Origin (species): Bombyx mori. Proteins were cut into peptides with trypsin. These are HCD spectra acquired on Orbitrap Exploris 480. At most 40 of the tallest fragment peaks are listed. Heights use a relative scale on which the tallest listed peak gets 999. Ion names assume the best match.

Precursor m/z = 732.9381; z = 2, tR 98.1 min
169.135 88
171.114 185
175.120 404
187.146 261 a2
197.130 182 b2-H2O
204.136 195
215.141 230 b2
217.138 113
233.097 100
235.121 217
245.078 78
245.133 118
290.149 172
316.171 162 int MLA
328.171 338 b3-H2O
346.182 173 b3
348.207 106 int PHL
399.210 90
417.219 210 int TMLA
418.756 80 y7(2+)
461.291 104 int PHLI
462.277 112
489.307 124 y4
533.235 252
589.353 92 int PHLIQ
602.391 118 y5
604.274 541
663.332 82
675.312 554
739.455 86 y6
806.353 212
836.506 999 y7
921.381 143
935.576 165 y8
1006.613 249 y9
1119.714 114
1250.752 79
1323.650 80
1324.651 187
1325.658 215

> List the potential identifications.
LTMLAVPHLIQTK
Confidence: 0.99

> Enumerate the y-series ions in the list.
y4, y5, y6, y7, y8 and y9.